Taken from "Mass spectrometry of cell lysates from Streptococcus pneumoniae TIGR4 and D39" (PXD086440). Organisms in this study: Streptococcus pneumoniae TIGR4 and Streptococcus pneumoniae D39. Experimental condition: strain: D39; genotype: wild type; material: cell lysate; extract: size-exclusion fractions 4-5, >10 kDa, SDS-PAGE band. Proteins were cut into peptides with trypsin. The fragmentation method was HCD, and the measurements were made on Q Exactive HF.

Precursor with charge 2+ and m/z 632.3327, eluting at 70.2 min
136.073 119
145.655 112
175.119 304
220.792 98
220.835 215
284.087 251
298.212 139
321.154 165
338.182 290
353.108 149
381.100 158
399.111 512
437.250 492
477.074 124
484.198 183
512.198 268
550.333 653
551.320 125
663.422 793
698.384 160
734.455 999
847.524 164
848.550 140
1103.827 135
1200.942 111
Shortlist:
- EGDDLALIVYR - 99%
PTMs: none; Formula: C56H90N14O19; Calculated monoisotopic mass: 1262.6507 Da; Share of listed intensity explained: 73%; Cleavages seen: 6 of 10; Taxon: Streptococcus pneumoniae; Residues the ladder does not order: E1-L5
Explained peaks: immonium Y at 136.073 | y1 at 175.119 | b3-H2O at 284.087 | LAL internal at 298.212 | y2-NH3 at 321.154 | y2 at 338.182 | b4-H2O at 399.111 | y3 at 437.250 | b5-H2O at 512.198 | y4 at 550.333 | y5 at 663.422 | y6 at 734.455